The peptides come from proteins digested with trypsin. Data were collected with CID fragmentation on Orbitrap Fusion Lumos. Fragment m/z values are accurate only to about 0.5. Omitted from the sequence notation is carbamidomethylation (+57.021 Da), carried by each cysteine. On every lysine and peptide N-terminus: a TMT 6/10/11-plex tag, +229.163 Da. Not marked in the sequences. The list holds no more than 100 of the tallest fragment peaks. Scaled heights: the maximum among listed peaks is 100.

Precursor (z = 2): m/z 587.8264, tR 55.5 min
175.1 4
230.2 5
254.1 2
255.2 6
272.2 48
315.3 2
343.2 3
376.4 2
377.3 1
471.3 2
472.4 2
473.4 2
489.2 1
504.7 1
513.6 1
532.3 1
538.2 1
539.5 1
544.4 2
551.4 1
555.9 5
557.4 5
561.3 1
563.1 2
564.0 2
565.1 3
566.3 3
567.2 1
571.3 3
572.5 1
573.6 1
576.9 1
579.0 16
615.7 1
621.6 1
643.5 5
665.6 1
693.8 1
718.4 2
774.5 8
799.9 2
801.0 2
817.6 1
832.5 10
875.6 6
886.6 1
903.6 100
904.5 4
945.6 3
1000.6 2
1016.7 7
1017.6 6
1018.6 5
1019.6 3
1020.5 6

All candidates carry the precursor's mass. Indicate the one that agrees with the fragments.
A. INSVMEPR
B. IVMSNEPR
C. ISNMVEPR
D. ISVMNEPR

Final answer: A, INSVMEPR.

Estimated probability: 0.99
Peak labels: y1 at 175.1, y2-NH3 at 255.2, y2 at 272.2, a1 at 315.3, b1 at 343.2, b3 at 544.4, precursor-H2O^2+ at 579.0, b4 at 643.5, b5 at 774.5, y7 at 832.5, a6 at 875.6, b6 at 903.6, b6 13C at 904.5, b7 at 1000.6